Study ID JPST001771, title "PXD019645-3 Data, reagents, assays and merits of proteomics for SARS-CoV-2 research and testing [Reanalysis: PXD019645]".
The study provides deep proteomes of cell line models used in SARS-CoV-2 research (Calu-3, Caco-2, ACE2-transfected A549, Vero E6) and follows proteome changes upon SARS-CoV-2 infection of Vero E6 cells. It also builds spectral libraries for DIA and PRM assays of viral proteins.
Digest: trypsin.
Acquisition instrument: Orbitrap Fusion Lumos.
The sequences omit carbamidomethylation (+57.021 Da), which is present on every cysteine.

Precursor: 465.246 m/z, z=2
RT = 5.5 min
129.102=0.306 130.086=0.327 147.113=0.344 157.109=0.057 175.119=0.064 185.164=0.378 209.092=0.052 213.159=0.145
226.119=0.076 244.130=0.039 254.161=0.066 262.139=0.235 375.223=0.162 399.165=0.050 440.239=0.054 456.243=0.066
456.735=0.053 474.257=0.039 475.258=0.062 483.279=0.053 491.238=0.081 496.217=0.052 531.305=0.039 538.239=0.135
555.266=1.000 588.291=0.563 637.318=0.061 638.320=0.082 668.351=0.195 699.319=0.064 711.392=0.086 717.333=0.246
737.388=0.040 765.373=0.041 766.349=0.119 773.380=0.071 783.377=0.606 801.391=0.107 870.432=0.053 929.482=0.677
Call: RPWDLDK
Certainty: 99%
PTMs: none
Elemental formula: C42H64N12O12
Matched intensity: 65%
Backbone bonds with an ion: 6 of 6
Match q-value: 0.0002
Order not shown by the fragments: none
Interpreted peaks:
y1-H2O+	129.10
y1-NH3+	130.09
y1+	147.11
y2-H2O+	244.13
b2+	254.16
y2+	262.14
y3+	375.22
int PWD	399.17
b3+	440.24
p-H2O++	456.24
p-NH3++	456.74
b4-NH3+	538.24
b4+	555.27
b5+	668.35
b6-H2O+	765.37
b6-NH3+	766.35
y6+	773.38
b6+	783.38
p+	929.48